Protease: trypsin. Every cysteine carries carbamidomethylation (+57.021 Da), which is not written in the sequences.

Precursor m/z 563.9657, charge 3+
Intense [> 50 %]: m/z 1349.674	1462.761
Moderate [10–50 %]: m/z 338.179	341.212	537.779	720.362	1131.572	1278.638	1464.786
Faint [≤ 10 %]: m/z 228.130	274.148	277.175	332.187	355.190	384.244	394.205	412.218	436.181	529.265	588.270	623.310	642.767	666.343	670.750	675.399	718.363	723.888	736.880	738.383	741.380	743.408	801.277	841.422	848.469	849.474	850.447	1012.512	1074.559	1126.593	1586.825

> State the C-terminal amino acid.
The residue is arginine (R).

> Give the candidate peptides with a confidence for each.
NIIAFGPEKPGIDYR (confidence 0.99)

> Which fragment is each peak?
1462.761,y13+
1349.674,y12+
720.362,y6+
1278.638,y11+
1131.572,y10+
338.179,y2+
341.212,b3+
537.779,y9++
623.310,y5+
412.218,internal GPEK
666.343,y12-H2O++
228.130,b2+
529.265,y9-NH3++
1074.559,y9+
436.181,y3-NH3+

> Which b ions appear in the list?
b2 and b3.

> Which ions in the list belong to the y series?
y2, y5, y6, y9, y10, y11, y12 and y13.